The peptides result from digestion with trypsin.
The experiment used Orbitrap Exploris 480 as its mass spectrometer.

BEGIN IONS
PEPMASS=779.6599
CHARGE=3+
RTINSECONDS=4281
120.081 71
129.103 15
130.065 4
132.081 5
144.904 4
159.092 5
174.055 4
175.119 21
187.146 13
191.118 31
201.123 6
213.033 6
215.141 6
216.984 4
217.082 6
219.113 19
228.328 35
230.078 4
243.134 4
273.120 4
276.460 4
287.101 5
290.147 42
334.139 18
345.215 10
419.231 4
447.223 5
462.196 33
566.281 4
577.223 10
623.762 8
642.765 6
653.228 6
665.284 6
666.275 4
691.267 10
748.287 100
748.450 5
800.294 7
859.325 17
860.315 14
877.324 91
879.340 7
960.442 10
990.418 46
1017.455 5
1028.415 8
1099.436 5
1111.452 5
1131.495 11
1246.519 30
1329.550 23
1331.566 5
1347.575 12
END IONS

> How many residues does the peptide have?
22 residues in total.

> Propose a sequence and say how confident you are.
FADIFHGGDGNDTLEGNDGDDR
Confidence: secure

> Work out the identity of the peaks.
748.287 -> y7; 877.324 -> y8; 120.081 -> imm(F); 990.418 -> y9; 290.147 -> y2; 462.196 -> y4; 191.118 -> a2; 1246.519 -> b12; 1329.550 -> b13-H2O; 175.119 -> y1; 219.113 -> b2; 334.139 -> b3; 859.325 -> y8-H2O; 860.315 -> y8-NH3; 187.146 -> int TL-CO; 1347.575 -> b13; 1131.495 -> b11; 691.267 -> y6; 577.223 -> y5; 623.762 -> b12^2+; 217.082 -> int DT; 665.284 -> b13-H2O^2+; 215.141 -> int TL; 287.101 -> int DGN; 447.223 -> b4; 1017.455 -> b10; 419.231 -> a4; 230.078 -> int ND; 243.134 -> int LE; 273.120 -> y2-NH3

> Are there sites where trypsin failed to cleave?
There are none.

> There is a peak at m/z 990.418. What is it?
Assignment for m/z 990.418: y9, i.e. the last 9 residues (LEGNDGDDR), charge 1+.

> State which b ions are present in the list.
b2, b3, b4, b10, b11, b12 and b13.